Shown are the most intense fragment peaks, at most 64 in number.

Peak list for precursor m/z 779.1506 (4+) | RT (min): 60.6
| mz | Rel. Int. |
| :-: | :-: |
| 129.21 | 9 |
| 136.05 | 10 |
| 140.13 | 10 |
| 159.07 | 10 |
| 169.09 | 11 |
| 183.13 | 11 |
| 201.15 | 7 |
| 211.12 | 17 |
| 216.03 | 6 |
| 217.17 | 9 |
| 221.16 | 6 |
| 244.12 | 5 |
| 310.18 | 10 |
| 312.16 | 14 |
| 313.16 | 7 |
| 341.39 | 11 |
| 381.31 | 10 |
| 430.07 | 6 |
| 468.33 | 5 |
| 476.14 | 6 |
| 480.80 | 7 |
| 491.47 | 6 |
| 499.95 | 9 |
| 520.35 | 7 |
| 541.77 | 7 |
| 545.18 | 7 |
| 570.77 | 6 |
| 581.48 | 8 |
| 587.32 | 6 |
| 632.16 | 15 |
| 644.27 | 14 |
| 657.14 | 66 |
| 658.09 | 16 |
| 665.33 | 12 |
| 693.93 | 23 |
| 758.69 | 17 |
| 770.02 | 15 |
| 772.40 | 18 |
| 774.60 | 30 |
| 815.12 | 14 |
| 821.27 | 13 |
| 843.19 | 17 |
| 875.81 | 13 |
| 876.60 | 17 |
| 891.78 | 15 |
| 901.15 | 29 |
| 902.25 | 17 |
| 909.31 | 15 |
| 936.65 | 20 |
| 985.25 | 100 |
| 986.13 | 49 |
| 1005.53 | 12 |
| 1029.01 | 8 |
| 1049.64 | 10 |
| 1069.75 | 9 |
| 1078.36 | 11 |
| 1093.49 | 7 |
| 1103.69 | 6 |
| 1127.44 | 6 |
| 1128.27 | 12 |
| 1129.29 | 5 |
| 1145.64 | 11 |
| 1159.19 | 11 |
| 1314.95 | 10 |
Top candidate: TDSSGPVSQTGQPAGDLELAPSRLSPALPHK, very likely, 90%
PTMs: none; Elemental formula: C133H217N39O47; Intensity explained: 41%; From protein: Rho guanine nucleotide exchange factor 26 (Arhgef26, D3YYY8); Location: 178-208; Neutral mass: 3112.573 Da; Order not fixed by the main ion series: T1-D2, S3-P6, S8-Q9, G11-Q12, G15-D16, E18-L28, P29-K31
Assignments: 217.17 -> b2, 381.31 -> y3, 480.80 -> b10²⁺, 545.18 -> b6, 644.27 -> b7, 657.14 -> y19³⁺, 693.93 -> y13²⁺ or y20-H2O³⁺, 758.69 -> y14²⁺, 774.60 -> p-H2O⁴⁺, 815.12 -> y15²⁺, 901.15 -> y17²⁺, 936.65 -> y18²⁺, 985.25 -> y19²⁺, 1127.44 -> b12-H2O, 1128.27 -> y22²⁺, 1145.64 -> b12

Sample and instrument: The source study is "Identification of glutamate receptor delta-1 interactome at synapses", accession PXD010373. Sample from Mus musculus. Synaptic membranes from P15 brains; IP with anti-GluD1 or rabbit IgG cross-linked to protein G magnetic beads; on-bead trypsin/LysC digestion, C18 StageTip; nanoLC C18 50 cm, 100 min gradient; Orbitrap Fusion, HCD, ion trap MS/MS. The sample: strain: Swiss; material: brain synaptic membrane fraction; time: postnatal day 15; extract: immunoprecipitation, on-bead tryptic digest. Digestion enzyme: trypsin. Precursors were fragmented using HCD; instrument: Orbitrap Fusion Lumos. Low-resolution MS/MS; allow 0.5 m/z on fragment masses.